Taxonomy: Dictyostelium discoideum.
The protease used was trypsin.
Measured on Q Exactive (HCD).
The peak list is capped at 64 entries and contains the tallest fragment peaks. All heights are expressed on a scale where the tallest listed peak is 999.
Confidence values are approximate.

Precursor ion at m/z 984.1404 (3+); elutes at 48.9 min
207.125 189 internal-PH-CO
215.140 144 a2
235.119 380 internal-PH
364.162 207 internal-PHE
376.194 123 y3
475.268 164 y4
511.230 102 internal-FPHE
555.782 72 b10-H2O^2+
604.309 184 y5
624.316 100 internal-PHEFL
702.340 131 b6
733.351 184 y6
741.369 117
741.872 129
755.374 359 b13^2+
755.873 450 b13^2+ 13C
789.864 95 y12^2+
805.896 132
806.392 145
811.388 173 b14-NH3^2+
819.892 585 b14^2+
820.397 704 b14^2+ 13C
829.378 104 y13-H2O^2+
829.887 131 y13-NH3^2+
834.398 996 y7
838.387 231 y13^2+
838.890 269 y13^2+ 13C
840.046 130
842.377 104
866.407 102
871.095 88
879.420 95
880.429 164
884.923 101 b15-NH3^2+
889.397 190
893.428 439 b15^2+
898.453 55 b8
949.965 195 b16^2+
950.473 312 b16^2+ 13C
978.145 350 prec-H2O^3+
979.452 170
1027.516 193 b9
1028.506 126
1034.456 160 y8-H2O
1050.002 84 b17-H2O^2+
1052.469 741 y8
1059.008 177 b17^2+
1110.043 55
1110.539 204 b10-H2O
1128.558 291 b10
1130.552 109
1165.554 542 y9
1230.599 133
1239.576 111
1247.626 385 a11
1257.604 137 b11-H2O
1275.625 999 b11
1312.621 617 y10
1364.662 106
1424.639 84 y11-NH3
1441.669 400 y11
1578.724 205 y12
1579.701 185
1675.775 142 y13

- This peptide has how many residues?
  A total of 24 residues.

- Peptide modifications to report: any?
  Yes, dioxidation on W17.

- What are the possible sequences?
  ELESSRPVETFPHEFLW(diox)TEEVNSR
Probability correct: 90%